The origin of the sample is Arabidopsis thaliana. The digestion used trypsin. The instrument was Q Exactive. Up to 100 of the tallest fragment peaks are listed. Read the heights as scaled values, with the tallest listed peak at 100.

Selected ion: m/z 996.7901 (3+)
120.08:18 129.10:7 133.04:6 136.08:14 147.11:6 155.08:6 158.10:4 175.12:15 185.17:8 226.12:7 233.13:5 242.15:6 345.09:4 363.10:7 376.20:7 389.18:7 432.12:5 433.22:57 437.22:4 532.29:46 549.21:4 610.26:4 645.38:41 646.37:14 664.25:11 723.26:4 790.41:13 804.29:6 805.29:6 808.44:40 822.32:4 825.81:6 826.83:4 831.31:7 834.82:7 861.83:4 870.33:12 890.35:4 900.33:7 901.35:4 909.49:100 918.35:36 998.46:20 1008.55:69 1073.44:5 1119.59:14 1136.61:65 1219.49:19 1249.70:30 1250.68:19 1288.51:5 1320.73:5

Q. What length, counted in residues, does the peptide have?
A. Residues: 28.

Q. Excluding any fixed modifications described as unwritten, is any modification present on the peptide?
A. Yes, it carries oxidation on M6, carbamidomethylation on C7 and carbamidomethylation on C13.

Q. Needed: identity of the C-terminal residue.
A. Arginine [R].

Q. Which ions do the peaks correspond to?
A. 120.08 [F immonium], 133.04 [C(cam) immonium], 136.08 [Y immonium], 155.08 [internal-PG], 158.10 [y1-17], 175.12 [y1], 242.15 [internal-LQ], 376.20 [y4], 389.18 [internal-SPGF], 433.22 [y5], 437.22 [b4], 532.29 [y6], 549.21 [internal-PGFSC(cam)], 610.26 [b11^2+], 645.38 [y7], 664.25 [internal-PGFSC(cam)D], 790.41 [y8-18], 808.44 [y8], 825.81 [b15-18^2+], 831.31 [b7], 834.82 [b15^2+], 870.33 [b16^2+], 890.35 [a8], 900.33 [b8-18], 909.49 [y9], 918.35 [b8], 1008.55 [y10], 1119.59 [y11-17], 1136.61 [y11], 1219.49 [b11], 1249.70 [y12], 1288.51 [b12-18], 1320.73 [y13]

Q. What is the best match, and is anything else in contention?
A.
1. IDAHSM(ox)C(cam)SPGFSC(cam)DSALQVTYIVGGSGR | 0.99

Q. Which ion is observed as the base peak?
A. The peak at m/z 909.49 is y9: the last 9 residues (TYIVGGSGR), charge 1+.

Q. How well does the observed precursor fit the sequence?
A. The calculated m/z equals 996.7810; accordingly, the error equals +9.1 ppm.

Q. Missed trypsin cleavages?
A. Missed sites: 0.

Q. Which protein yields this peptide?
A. (thale cress) hypothetical protein (AT9943_LOCUS613, A0A7G2DV64), residues 230 to 257; number of other genes with the same peptide: 3.